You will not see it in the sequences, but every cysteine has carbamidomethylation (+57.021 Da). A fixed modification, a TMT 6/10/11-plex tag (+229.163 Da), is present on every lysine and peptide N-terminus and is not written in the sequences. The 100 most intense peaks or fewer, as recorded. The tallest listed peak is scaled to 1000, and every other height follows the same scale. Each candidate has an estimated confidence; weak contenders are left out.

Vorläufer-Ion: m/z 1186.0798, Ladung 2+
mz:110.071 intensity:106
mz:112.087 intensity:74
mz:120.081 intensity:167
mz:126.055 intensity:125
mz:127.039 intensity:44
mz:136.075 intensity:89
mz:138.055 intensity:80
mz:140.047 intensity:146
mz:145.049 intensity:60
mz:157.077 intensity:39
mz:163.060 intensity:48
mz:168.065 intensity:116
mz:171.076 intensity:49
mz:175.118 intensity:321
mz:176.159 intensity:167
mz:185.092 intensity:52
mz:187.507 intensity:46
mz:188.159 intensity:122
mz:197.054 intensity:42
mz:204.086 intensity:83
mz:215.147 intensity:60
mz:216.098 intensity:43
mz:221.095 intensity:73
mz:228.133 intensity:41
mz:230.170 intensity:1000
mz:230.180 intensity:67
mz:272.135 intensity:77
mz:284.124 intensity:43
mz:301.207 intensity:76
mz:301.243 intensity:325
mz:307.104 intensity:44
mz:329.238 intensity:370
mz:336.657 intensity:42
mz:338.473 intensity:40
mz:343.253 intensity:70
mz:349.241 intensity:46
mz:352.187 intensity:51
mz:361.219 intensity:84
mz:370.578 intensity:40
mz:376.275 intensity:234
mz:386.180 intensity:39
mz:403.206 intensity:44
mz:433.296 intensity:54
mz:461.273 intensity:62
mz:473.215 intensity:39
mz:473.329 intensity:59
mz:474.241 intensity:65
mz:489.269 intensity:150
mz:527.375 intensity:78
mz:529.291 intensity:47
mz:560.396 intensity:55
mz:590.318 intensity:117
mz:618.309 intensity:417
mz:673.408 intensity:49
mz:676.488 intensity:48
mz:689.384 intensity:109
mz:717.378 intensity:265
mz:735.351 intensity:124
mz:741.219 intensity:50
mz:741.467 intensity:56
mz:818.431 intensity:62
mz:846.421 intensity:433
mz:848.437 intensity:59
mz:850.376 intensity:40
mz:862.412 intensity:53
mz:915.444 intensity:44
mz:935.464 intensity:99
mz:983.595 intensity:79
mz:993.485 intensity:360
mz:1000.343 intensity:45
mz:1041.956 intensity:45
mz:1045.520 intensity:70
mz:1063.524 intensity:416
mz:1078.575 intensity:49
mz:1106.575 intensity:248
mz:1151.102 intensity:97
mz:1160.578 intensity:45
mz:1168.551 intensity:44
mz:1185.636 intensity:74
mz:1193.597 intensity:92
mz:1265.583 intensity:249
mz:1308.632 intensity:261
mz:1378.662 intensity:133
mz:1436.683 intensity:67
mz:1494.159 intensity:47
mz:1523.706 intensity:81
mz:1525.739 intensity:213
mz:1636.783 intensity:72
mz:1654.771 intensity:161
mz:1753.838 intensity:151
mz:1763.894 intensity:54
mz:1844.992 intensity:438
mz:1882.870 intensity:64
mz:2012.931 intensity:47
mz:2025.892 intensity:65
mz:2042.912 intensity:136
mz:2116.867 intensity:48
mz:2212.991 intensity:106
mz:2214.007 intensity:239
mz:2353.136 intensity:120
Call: VCEVEFLSDQSINFANNR, confident
Modified residues: only the fixed ones | Monoisotopic mass: 2370.1477 Da | Mass error: -1.1 ppm | Bonds covered: 15 of 17 | Protein: Double-strand break repair protein (NEMVEDRAFT_v1g245550, A7SIW1) | Species: Nematostella vectensis | Measured neutral mass: 2370.145 Da | Residues the ladder does not order: N13-F14
Explained peaks: 230.170: tag ion, 846.421: b5+, 618.309: b3+, 1063.524: y9+, 329.238: b1+, 993.485: b6+, 301.243: a1+, 175.118: y1+, 717.378: b4+, 1308.632: b9+, 1265.583: y11+, 1106.575: b7+, 1525.739: y13+, 120.081: F immonium, 1654.771: y14+, 1753.838: y15+, 489.269: b2+, 2042.912: y17+, 1378.662: y12+, 735.351: y6+, 590.318: a3+, 689.384: a4+, 935.464: y8+, 1193.597: b8+, 1523.706: b11+, 272.135: y2-NH3+, 112.087: R-NH3 immonium, 1636.783: b12+, 1045.520: y9-H2O+, 1436.683: b10+, 474.241: y4+, 2025.892: y17-NH3+, 1882.870: y16+, 818.431: a5+, 461.273: a2+, 848.437: y7+, 1078.575: a7+, 403.206: y3+, 216.098: internal QS, 228.133: internal IN, 386.180: y3-NH3+

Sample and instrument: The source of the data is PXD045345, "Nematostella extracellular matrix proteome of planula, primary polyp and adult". Organism(s): Nematostella vectensis. Sample details: material: decellularized mesoglea (extracellular matrix). Enzyme: trypsin. Measured on Q Exactive.